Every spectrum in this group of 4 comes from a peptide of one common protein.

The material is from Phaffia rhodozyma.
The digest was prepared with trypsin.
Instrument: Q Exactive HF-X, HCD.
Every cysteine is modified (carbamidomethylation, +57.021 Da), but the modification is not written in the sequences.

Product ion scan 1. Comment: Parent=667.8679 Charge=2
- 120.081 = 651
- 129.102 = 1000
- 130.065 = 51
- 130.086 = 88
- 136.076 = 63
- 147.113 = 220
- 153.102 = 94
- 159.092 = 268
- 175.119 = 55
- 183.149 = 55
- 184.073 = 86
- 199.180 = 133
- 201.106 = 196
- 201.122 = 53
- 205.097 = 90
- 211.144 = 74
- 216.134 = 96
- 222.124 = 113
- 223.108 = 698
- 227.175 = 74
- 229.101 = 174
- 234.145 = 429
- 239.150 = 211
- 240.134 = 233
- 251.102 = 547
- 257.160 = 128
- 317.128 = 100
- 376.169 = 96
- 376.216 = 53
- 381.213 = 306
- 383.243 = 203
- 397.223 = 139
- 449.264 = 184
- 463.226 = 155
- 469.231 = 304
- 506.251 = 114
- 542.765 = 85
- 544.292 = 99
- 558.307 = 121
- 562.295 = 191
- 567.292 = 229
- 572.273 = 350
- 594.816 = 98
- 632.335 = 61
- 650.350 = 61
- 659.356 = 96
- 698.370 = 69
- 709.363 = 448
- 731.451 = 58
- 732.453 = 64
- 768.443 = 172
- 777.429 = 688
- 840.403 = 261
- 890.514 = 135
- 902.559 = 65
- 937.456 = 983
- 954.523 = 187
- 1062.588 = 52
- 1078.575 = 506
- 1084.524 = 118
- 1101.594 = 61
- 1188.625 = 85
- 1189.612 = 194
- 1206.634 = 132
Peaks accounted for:
* 120.081 = Imm-F
* 129.102 = y(1)-H2O+
* 130.086 = y(1)-NH3+
* 147.113 = y(1)+
* 159.092 = Imm-W
* 183.149 = int(LP-CO)
* 211.144 = int(LP)
* 216.134 = y(2)-H2O+
* 234.145 = y(2)+
* 239.150 = b(2)-H2O+
* 240.134 = b(2)-NH3+
* 257.160 = b(2)+
* 317.128 = int(QGM)
* 376.216 = b(7)-NH3++
* 381.213 = y(3)+
* 397.223 = int(PLW)
* 544.292 = int(PLWF)
* 558.307 = b(5)+
* 567.292 = y(4)+
* 594.816 = b(10)++
* 659.356 = precursor-NH3++
* 768.443 = b(7)+
* 777.429 = y(6)+
* 890.514 = y(7)+
* 954.523 = b(8)+
* 1078.575 = y(9)+
* 1101.594 = b(9)+
* 1188.625 = b(10)+
* 1189.612 = y(10)-NH3+
* 1206.634 = y(10)+
Assignment: KQGMLPLWFSK, 0.99

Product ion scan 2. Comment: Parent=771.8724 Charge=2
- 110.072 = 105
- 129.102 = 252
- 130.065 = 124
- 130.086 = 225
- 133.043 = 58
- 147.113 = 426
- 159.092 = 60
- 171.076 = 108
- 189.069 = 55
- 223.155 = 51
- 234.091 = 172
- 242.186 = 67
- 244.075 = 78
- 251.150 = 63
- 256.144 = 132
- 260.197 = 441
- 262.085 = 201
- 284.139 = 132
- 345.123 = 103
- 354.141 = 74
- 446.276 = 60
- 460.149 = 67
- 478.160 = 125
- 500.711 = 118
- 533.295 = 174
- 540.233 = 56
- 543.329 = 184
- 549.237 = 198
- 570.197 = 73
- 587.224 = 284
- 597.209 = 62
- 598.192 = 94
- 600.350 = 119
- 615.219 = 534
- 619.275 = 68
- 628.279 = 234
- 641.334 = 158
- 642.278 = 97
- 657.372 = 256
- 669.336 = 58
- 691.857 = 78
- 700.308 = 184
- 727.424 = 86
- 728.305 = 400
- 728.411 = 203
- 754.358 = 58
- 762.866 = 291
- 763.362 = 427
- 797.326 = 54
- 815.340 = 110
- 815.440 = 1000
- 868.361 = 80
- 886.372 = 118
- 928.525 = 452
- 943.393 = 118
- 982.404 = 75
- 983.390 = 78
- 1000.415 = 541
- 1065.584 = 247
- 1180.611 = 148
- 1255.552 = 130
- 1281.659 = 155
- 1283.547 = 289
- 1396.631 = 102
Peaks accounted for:
* 110.072 = Imm-H
* 129.102 = y(1)-H2O+
* 130.086 = y(1)-NH3+
* 133.043 = a(1)+
* 147.113 = y(1)+
* 159.092 = Imm-W
* 223.155 = int(HI-CO)
* 234.091 = a(2)+
* 242.186 = y(2)-H2O+
* 244.075 = b(2)-H2O+
* 251.150 = int(HI)
* 256.144 = int(PW-CO)
* 260.197 = y(2)+
* 262.085 = b(2)+
* 284.139 = int(PW)
* 345.123 = b(3)-H2O+
* 354.141 = int(TDH)
* 446.276 = y(3)+
* 460.149 = b(4)-H2O+
* 478.160 = b(4)+
* 500.711 = b(10)++
* 533.295 = y(10)++
* 540.233 = b(11)-H2O++
* 543.329 = y(4)+
* 549.237 = b(11)++
* 587.224 = a(5)+
* 597.209 = b(5)-H2O+
* 600.350 = y(5)+
* 615.219 = b(5)+
* 641.334 = y(12)++
* 642.278 = b(12)++
* 657.372 = y(6)+
* 691.857 = y(13)++
* 700.308 = a(6)+
* 728.305 = b(6)+
* 728.411 = y(7)+
* 762.866 = precursor-H2O++
* 763.362 = precursor-NH3++
* 797.326 = b(7)-H2O+
* 815.340 = b(7)+
* 815.440 = y(8)+
* 868.361 = b(8)-H2O+
* 886.372 = b(8)+
* 928.525 = y(9)+
* 943.393 = b(9)+
* 982.404 = b(10)-H2O+
* 1000.415 = b(10)+
* 1065.584 = y(10)+
* 1180.611 = y(11)+
* 1255.552 = a(12)+
* 1281.659 = y(12)+
* 1283.547 = b(12)+
* 1396.631 = b(13)+
Assignment: CTTDHISAGGPWLK, 0.99

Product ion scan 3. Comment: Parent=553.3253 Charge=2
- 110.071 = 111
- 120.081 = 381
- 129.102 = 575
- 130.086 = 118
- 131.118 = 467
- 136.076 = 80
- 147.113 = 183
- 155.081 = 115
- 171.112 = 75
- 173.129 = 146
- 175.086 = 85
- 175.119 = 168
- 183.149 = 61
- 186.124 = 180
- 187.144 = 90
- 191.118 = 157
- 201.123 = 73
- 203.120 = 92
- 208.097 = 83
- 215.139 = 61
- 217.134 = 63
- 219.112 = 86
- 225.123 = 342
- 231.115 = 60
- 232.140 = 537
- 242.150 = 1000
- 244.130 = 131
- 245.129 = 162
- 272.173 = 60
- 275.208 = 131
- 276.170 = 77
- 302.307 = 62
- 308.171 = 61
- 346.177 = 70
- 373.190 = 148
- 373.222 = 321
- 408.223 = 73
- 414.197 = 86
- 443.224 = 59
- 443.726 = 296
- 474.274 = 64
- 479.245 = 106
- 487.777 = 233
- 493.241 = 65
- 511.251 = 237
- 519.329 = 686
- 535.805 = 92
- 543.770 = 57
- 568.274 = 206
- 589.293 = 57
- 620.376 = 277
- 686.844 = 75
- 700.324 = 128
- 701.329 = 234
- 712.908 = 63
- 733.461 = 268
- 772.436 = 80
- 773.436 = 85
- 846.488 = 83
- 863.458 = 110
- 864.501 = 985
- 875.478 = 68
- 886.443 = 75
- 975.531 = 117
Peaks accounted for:
* 120.081 = Imm-F
* 129.102 = y(1)-H2O+
* 130.086 = y(1)-NH3+
* 147.113 = y(1)+
* 187.144 = int(LT-CO)
* 215.139 = int(LT)
* 217.134 = int(PF-CO)
* 225.123 = b(2)-NH3+
* 242.150 = b(2)+
* 245.129 = int(PF)
* 275.208 = y(2)+
* 276.170 = int(FK)
* 346.177 = int(MLT)
* 373.190 = b(3)+
* 373.222 = int(PFK)
* 474.274 = int(TPFK)
* 487.777 = y(8)-H2O++
* 519.329 = y(4)+
* 620.376 = y(5)+
* 733.461 = y(6)+
* 846.488 = y(7)-H2O+
* 864.501 = y(7)+
* 975.531 = y(8)-NH3+
Assignment: LQMLTPFKK, 0.99

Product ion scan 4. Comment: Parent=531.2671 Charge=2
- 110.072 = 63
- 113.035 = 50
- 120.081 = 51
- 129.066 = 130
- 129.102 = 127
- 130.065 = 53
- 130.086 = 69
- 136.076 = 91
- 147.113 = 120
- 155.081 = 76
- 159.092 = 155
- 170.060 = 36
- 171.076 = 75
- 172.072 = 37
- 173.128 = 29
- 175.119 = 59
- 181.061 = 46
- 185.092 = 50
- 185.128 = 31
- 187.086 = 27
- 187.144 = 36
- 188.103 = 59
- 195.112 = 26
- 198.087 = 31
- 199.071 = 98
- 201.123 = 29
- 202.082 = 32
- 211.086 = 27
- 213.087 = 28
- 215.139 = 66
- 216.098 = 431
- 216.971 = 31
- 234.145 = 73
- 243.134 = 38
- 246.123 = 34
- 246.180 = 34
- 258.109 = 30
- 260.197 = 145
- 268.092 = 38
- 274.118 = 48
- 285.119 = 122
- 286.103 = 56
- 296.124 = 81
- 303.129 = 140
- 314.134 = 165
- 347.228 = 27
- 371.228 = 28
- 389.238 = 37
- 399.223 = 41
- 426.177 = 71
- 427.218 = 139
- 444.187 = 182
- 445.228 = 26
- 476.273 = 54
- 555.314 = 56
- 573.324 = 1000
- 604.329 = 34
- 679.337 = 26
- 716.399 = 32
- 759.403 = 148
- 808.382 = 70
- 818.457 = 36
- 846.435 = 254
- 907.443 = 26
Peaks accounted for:
* 129.102 = y(1)-H2O+
* 130.086 = y(1)-NH3+
* 147.113 = y(1)+
* 159.092 = Imm-W
* 185.092 = int(PS)
* 188.103 = a(2)+
* 198.087 = b(2)-H2O+
* 199.071 = b(2)-NH3+
* 202.082 = int(NS)
* 215.139 = int(EL-CO)
* 216.098 = b(2)+
* 243.134 = int(EL)
* 246.123 = int(SW-CO)
* 260.197 = y(2)+
* 274.118 = int(SW)
* 285.119 = b(3)-H2O+
* 286.103 = b(3)-NH3+
* 296.124 = int(PSE-H2O)
* 303.129 = b(3)+
* 314.134 = int(PSE)
* 371.228 = y(3)-H2O+
* 389.238 = y(3)+
* 427.218 = int(PSEL)
* 476.273 = y(4)+
* 555.314 = y(5)-H2O+
* 573.324 = y(5)+
* 759.403 = y(6)+
* 846.435 = y(7)+
Assignment: TNSWPSELK, 0.99

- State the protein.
  Aconitate hydratase, mitochondrial (A0A0F7SWH2).

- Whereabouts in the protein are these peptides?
  TNSWPSELK (369-377), LQMLTPFKK (564-572), CTTDHISAGGPWLK (591-604), KQGMLPLWFSK (700-710).

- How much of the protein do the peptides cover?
  Together they cover 43 out of 782 residues (5%).